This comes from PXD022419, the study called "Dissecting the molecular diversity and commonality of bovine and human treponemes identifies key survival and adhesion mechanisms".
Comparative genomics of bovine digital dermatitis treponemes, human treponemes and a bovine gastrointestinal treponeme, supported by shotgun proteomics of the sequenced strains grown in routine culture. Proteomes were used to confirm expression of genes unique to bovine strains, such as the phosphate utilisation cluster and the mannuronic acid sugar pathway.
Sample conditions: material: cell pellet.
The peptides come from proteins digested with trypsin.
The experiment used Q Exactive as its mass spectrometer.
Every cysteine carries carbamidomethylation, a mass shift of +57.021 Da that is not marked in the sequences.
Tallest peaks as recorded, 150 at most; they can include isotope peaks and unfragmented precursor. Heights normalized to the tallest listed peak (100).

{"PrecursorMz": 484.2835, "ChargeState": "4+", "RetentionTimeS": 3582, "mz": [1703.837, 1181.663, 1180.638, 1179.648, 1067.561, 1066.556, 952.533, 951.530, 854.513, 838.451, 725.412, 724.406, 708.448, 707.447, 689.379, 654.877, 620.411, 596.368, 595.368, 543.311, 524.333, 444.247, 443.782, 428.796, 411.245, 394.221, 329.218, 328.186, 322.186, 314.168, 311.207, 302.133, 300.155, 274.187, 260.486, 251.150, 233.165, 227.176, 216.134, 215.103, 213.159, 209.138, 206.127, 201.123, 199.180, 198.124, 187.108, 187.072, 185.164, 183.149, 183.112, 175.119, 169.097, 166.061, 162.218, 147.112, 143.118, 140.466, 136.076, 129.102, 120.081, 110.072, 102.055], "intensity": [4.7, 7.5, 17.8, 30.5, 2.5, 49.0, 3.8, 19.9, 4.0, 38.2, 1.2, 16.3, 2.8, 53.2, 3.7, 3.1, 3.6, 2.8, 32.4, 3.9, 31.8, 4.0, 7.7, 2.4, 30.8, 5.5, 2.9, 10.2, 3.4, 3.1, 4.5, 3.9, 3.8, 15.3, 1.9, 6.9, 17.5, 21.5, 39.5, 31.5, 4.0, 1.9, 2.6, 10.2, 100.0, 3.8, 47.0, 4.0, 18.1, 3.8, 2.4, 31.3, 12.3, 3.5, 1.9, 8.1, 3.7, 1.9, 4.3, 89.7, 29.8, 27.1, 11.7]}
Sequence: IIVDVSKLDLNEALHVR
How sure: firm, 99%
Precursor mass error: +2.7 ppm | Explained intensity: 69% | Backbone bonds with an ion: 11 of 16 | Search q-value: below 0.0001 | Source protein: Large ribosomal subunit protein bL25 (rplY, A0A0B7GS07) | Measured neutral mass: 1933.105 Da
Fragment matches: 102.055 [imm. E] | 110.072 [imm. H] | 169.097 [internal VS-H2O] | 175.119 [y1] | 185.164 [internal IV-CO] | 187.108 [internal VS] | 198.124 [internal SK-H2O] | 199.180 [a2] | 206.127 [y3++] | 213.159 [internal IV] | 215.103 [internal VD] | 216.134 [internal SK] | 227.176 [b2] | 251.150 [internal LH] | 274.187 [y2] | 302.133 [internal DVS] | 311.207 [internal SKL-H2O] | 322.186 [internal ALH] | 328.186 [internal IVD] | 329.218 [internal SKL] | 394.221 [y3-NH3] | 411.245 [y3] | 444.247 [internal SKLD] | 524.333 [y4] | 595.368 [y5] | 596.368 [y5 iso1] | 689.379 [y12-NH3++] | 724.406 [y6] | 725.412 [y6 iso1] | 838.451 [y7] | 951.530 [y8] | 952.533 [y8 iso1] | 1066.556 [y9] | 1067.561 [y9 iso1] | 1179.648 [y10]